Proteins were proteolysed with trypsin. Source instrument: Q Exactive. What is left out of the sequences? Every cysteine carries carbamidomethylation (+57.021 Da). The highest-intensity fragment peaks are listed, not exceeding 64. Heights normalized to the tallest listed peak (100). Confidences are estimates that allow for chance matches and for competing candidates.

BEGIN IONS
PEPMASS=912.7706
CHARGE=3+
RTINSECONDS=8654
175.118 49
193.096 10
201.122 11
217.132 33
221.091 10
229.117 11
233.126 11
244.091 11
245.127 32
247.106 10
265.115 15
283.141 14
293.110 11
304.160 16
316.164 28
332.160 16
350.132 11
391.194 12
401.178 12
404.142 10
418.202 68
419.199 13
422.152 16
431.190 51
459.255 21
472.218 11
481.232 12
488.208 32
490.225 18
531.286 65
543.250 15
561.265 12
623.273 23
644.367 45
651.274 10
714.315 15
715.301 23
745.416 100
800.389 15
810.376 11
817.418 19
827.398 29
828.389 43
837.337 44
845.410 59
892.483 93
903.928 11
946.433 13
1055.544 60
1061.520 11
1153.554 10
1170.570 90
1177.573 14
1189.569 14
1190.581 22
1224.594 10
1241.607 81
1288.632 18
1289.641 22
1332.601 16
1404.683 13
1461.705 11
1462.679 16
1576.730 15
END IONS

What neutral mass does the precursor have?
2735.290 Da. Working: subtract the proton mass 1.00728 from the m/z, then multiply by 3.

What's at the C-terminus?
Arginine, i.e. R.

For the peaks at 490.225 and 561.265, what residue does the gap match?
Observed difference: 71.040. Matching residue: alanine (A). Residue mass: 71.037.

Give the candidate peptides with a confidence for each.
- TGPYAANGIPFADGYADYFTLLNER | 0.99

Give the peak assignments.
175.118 is y1, 193.096 is GY-28 internal, 217.132 is PF-28 internal, 221.091 is GY internal, 244.091 is NE internal, 245.127 is PF internal, 304.160 is y2, 316.164 is PFA internal, 332.160 is PYA internal, 350.132 is YAD internal, 401.178 is b4-18, 418.202 is y3, 431.190 is PFAD internal, 472.218 is b5-18, 488.208 is PFADG internal, 490.225 is b5, 531.286 is y4, 543.250 is b6-18, 561.265 is b6, 644.367 is y5, 651.274 is PFADGY internal, 714.315 is b8-18, 715.301 is b8-17, 745.416 is y6, 817.418 is a9, 827.398 is b9-18, 828.389 is b9-17, 845.410 is b9, 892.483 is y7, 946.433 is y16^2+, 1055.544 is y8, 1153.554 is y9-17, 1170.570 is y9, 1224.594 is y10-17, 1241.607 is y10, 1332.601 is b14, 1404.683 is y11, 1461.705 is y12, 1576.730 is y13